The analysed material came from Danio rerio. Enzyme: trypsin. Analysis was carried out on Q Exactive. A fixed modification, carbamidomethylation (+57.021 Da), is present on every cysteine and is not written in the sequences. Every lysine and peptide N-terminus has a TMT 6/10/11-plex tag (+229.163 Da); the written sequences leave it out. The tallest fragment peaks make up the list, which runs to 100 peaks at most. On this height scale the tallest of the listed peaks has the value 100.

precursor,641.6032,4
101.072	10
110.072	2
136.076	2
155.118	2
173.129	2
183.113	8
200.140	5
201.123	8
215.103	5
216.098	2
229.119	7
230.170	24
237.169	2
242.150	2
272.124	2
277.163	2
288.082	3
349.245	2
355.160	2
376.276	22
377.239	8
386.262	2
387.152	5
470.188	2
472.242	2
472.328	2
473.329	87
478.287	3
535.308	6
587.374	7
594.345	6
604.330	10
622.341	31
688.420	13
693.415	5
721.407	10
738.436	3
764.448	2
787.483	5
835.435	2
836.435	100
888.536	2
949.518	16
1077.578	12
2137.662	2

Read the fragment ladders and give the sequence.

From precursor m/z 641.6032 and charge 4+, the neutral mass comes to 2562.384 Da.

The y series is read from the C-terminus and starts from water plus a proton (19.018):
y1 376.276: +357.258 = K(+229.16)
y2 473.329: +97.053 = P
y3 587.374: +114.045 = N
y4 688.420: +101.046 = T
y5 787.483: +99.063 = V
y6 888.536: +101.053 = T
Subtract the last y ion from the whole peptide (MH+): 1674.85 = a gap, left open

b ladder, read from the N-terminal end, beginning with a proton (1.007):
b1 377.239: +376.232 = F with the terminal +229.16
b2 478.287: +101.048 = T
b3 535.308: +57.021 = G
b4 622.341: +87.033 = S
b5 721.407: +99.066 = V
b6 836.435: +115.028 = D
b7 949.518: +113.083 = L/I
b8 1077.578: +128.060 = Q

From b 1077.578, y 888.536 and the neutral mass: 598.28 = a gap, left open

What the steps support is FTGSVDLQ<gap 598.28>TVTNPK; they leave the rest open. Read L as L or I.

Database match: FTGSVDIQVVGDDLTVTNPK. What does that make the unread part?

Gap 598.28 -> VVGDDL (598.296)
Whole peptide: calculated 2562.395 Da, measured 2562.384.

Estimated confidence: 99%
Annotation: 101.072 imm Q | 173.129 internal TV-28 | 183.113 internal TV-18 | 201.123 internal TV | 215.103 internal VD | 216.098 internal TN | 229.119 internal DI | 230.170 cleaved tag | 237.169 y(2)^2 | 242.150 internal IQ | 272.124 internal VGD | 288.082 internal GDD | 349.245 a(1) | 376.276 y(1) | 377.239 b(1) | 387.152 internal VGDD | 473.329 y(2) | 478.287 b(2) | 535.308 b(3) | 587.374 y(3) | 594.345 a(4) | 604.330 b(4)-18 | 622.341 b(4) | 688.420 y(4) | 693.415 a(5) | 721.407 b(5) | 787.483 y(5) | 836.435 b(6) | 888.536 y(6) | 949.518 b(7) | 1077.578 b(8)